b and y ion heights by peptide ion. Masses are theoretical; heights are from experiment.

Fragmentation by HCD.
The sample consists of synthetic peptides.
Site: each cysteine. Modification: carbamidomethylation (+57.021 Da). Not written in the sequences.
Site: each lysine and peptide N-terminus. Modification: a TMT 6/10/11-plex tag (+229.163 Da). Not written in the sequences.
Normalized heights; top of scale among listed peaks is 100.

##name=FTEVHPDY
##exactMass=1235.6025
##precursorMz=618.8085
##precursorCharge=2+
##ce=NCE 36
Ion m/z      Int. (%)     annotation
--------------------------------------
182.081      3            y1
297.108      13           y2
377.239      9            b1
394.161      30           y3
422.232      5            b5^2+
478.286      9            b2
528.272      5            b7^2+
531.220      2            y4
607.329      100          b3
706.397      85           b4
843.456      19           b5

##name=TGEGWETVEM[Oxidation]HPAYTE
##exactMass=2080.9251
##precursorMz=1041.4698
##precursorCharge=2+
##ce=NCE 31
Ion m/z      Int. (%)     annotation
--------------------------------------
249.108      9            y2
331.218      9            b1
388.239      3            b2
412.171      14           y3
483.209      3            y4
517.282      15           b3
574.303      6            b4
580.261      100          y5
717.320      15           y6
751.843      30           b11^2+
760.383      11           b5
800.369      18           b12^2+
835.888      47           b13^2+
864.356      5            y7
889.425      20           b6
917.419      27           b14^2+
967.943      9            b15^2+
990.473      17           b7
1089.541     24           b8
1218.584     35           b9
1365.619     21           b10
1502.678     11           b11

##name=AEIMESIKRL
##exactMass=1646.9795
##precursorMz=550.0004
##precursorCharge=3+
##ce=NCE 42
Ion m/z      Int. (%)     annotation
--------------------------------------
132.102      2            y1
288.203      8            y2
301.207      26           b1
323.234      5            y3^2+
379.776      3            y4^2+
423.292      52           y5^2+
430.250      100          b2
487.813      3            y6^2+
543.334      94           b3
553.334      19           y7^2+
609.876      18           y8^2+
645.461      3            y3
674.374      58           b4
680.899      26           b8^2+
803.417      31           b5
845.577      5            y5
890.449      16           b6
974.620      6            y6
1003.533     3            b7
1105.660     11           y7
1218.744     3            y8

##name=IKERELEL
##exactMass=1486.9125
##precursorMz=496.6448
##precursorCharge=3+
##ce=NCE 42
Ion m/z      Int. (%)     annotation
--------------------------------------
132.102      61           y1
261.145      12           y2
343.254      33           b1
350.760      76           b2^2+
415.281      100          b3^2+
493.332      9            b4^2+
557.853      12           b5^2+
573.340      36           y7^2+
614.395      6            b6^2+
659.372      27           y5
788.415      9            y6
829.555      3            b3

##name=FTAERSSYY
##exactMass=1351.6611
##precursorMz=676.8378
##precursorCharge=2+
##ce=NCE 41
Ion m/z      Int. (%)     annotation
--------------------------------------
182.081      31           y1
345.145      24           y2
377.239      53           b1
417.737      22           b5^2+
478.286      62           b2
504.769      12           b7^2+
549.323      100          b3
586.301      9            b8^2+
675.310      42           y5
678.366      93           b4
804.352      7            y6
875.389      18           y7
976.437      34           y8

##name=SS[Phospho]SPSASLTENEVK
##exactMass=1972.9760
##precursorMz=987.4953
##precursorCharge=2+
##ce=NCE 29
Ion m/z      Int. (%)     annotation
--------------------------------------
317.202      34           b1
376.276      100          y1
475.344      40           y2
484.201      37           b2
571.233      25           b3
604.387      12           y3
668.285      7            b4
702.383      3            y11^2+
718.430      31           y4
755.317      4            b5
826.355      11           b6
847.472      15           y5
913.387      3            b7
948.520      40           y6
1026.471     3            b8
1061.604     14           y7
1148.636     22           y8
1219.673     9            y9
1256.561     5            b10
1306.705     7            y10
1403.758     59           y11
1490.790     42           y12
1499.646     6            b12
1598.715     9            b13

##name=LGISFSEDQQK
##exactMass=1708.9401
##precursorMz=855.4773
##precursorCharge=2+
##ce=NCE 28
Ion m/z      Int. (%)     annotation
--------------------------------------
343.254      52           b1
376.276      36           y1
400.276      23           b2
504.334      16           y2
513.360      54           b3
600.392      24           b4
632.393      100          y3
834.492      14           b6
876.462      10           y5
963.494      32           y6
1078.562     81           b8
1110.563     14           y7
1197.595     47           y8
1206.620     6            b9
1310.679     5            y9
1334.679     16           b10
1367.700     38           y10

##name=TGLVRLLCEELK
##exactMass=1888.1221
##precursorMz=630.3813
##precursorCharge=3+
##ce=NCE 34
Ion m/z      Int. (%)     annotation
--------------------------------------
331.218      27           b1
376.276      100          y1
378.750      48           b5^2+
435.292      11           b6^2+
454.241      25           y5^2+
489.360      92           y2
491.834      17           b7^2+
501.323      41           b3
571.849      28           b8^2+
600.392      93           b4
618.402      98           y3
636.371      68           b9^2+
700.892      78           b10^2+
747.445      50           y4
751.452      13           y10^2+
779.963      51           y11^2+
907.476      44           y5